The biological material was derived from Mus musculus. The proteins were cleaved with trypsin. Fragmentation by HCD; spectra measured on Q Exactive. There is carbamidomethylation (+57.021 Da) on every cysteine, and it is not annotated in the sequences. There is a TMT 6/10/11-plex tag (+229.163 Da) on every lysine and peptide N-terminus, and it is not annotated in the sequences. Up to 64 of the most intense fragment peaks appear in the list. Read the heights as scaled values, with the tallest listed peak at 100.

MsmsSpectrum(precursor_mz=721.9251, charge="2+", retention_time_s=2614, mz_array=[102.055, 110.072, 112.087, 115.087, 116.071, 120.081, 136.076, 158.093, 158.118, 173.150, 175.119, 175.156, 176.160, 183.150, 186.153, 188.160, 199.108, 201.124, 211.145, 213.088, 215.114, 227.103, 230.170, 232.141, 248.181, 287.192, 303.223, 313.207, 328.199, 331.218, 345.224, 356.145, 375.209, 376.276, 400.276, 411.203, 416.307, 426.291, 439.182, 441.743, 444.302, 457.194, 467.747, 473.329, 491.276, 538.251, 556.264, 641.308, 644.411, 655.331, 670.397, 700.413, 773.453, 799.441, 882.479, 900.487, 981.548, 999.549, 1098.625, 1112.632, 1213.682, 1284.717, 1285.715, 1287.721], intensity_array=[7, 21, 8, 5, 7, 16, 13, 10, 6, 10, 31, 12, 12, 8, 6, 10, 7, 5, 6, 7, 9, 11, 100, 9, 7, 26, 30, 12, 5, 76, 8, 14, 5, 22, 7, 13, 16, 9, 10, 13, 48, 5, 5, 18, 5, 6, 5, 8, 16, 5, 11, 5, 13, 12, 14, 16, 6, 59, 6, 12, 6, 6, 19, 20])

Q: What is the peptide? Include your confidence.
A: TLPEETVVIGR
P(correct): 99%

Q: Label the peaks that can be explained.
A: imm E at 102.055 | imm R-NH3 at 112.087 | y1-NH3 at 158.093 | y1 at 175.119 | internal LP-CO at 183.150 | internal PE-CO at 199.108 | internal TV at 201.124 | internal LP at 211.145 | y2-NH3 at 215.114 | internal PE at 227.103 | cleaved tag at 230.170 | y2 at 232.141 | a1 at 303.223 | y3-NH3 at 328.199 | b1 at 331.218 | y3 at 345.224 | internal PEE at 356.145 | a2 at 416.307 | b2-H2O at 426.291 | b2 at 444.302 | internal PEET at 457.194 | y9-H2O^2 at 491.276 | internal PEETV at 556.264 | y6 at 644.411 | internal PEETVV at 655.331 | b4 at 670.397 | y7 at 773.453 | b5 at 799.441 | b6-H2O at 882.479 | b6 at 900.487 | b7-H2O at 981.548 | b7 at 999.549 | b8 at 1098.625 | y10 at 1112.632

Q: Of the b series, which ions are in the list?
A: b1, b2, b4, b5, b6, b7 and b8.

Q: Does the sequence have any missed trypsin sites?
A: No.

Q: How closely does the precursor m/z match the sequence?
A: The theoretical value, m/z 721.9244, yields a relative error of +0.9 ppm.

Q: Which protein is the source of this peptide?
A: F-box only protein 6 (Fbxo6, Q9QZN4), residues 261 to 271.